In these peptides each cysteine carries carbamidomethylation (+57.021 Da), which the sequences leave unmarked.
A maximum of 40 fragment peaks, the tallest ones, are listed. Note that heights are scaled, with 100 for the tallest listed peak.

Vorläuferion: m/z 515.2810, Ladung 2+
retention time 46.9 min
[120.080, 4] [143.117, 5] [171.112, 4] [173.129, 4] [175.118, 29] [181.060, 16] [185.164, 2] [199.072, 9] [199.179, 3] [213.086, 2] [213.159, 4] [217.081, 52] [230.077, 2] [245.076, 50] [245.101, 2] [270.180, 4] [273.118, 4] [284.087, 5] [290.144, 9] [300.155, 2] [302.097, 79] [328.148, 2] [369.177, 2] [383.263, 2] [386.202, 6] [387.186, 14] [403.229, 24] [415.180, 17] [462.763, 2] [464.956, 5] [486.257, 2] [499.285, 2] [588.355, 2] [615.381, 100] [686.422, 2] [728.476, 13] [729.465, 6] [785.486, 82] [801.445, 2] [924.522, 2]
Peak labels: 175.118 (y1 +R), 290.144 (y2 +N[Deamidated]), 403.229 (y3 +L), 615.381 (y5 +VL), 785.486 (y7 +GL), 245.076 (b2 +DE), 302.097 (b3 +G), 415.180 (b4 +L), 273.118 (y2-NH3), 386.202 (y3-NH3), 499.285 (y4-NH3), 284.087 (b3-H2O), 217.081 (a2), 387.186 (a4), 143.117 (int GL-CO), 171.112 (int GL), 185.164 (int LV-CO), 213.159 (int LV), 270.180 (int GLV), 300.155 (int EGL), 383.263 (int GLVL)
Peptide: DEGLVLLN[Deamidated]R
Probability correct: 0.99
Modifications: deamidation on N8; Formula: C44H76N12O16; Calculated mass: 1028.5502 Da; Explained intensity: 86%; Backbone bonds with an ion: 6 of 8; Neutral mass: 1028.547 Da; Residues the ladder does not order: D1-E2, V5-L6

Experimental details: Taxonomy: Homo sapiens. Protein cleavage by trypsin. Fragmented using HCD.